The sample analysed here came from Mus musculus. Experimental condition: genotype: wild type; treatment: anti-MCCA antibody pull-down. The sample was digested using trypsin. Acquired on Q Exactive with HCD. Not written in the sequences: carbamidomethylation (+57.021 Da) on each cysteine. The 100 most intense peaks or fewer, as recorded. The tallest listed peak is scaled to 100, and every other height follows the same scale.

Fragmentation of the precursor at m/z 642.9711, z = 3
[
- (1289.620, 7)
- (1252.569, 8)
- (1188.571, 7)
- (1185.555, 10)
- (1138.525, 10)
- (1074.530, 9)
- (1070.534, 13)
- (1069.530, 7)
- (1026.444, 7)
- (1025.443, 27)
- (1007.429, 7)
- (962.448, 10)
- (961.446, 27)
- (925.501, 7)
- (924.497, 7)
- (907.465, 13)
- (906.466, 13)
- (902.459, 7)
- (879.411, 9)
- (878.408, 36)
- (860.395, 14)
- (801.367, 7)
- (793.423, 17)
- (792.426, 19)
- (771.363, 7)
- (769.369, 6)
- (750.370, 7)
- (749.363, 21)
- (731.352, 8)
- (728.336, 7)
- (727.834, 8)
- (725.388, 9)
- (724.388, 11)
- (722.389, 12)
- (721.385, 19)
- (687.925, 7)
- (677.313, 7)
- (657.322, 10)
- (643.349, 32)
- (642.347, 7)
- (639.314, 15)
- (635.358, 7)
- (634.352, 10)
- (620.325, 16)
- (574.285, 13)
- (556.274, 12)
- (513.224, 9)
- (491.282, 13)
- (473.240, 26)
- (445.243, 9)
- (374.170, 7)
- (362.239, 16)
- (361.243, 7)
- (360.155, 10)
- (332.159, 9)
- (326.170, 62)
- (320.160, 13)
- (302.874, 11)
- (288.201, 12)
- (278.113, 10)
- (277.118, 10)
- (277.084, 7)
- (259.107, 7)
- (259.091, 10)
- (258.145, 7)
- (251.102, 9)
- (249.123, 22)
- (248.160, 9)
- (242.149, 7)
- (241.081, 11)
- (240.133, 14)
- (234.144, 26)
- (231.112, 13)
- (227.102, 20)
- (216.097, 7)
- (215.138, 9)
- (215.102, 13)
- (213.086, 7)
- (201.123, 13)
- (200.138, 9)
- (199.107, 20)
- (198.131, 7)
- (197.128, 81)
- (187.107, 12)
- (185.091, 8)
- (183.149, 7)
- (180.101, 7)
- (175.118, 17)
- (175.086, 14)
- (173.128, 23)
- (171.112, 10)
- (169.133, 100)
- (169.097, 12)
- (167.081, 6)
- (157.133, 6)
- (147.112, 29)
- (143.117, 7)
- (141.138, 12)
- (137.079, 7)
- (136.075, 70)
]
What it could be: {"(+26)-VAEFTTNLM(ox)EEEEKSK": 0.90}
PTMs: an acetaldehyde adduct on the N-terminus and oxidation on M9
Monoisotopic mass: 1925.8928 Da
Precursor mass error: -0.7 ppm
Intensity explained: 55%
Bonds covered: 14 of 15
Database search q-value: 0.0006
Residues whose order the peaks leave open: V1-A2
Peaks accounted for: 147.112 y1; 169.133 a2; 197.128 b2; 198.131 b2 isotope; 216.097 internal TN; 231.112 internal FT-H2O; 234.144 y2; 240.133 internal EK-H2O; 241.081 internal EE-H2O; 249.123 internal FT; 258.145 internal EK; 259.091 internal EE; 259.107 internal EF-H2O; 277.084 internal M(ox)E; 277.118 internal EF; 326.170 b3; 362.239 y3; 445.243 a4; 473.240 b4; 491.282 y4; 513.224 y8 2+; 556.274 b5-H2O; 574.285 b5; 620.325 y5; 657.322 b6-H2O; 677.313 y11 2+; 727.834 y12 2+; 728.336 y12 2+ isotope; 731.352 y6-H2O; 749.363 y6; 750.370 y6 isotope; 769.369 y13-CH4SO 2+; 771.363 b7-H2O; 801.367 y13 2+; 860.395 y7-H2O; 878.408 y7; 879.411 y7 isotope; 902.459 b8; 961.446 y8-CH4SO; 962.448 y8-CH4SO isotope; 1007.429 y8-H2O; 1025.443 y8; 1026.444 y8 isotope; 1074.530 y9-CH4SO; 1138.525 y9; 1188.571 y10-CH4SO; 1252.569 y10; 1289.620 y11-CH4SO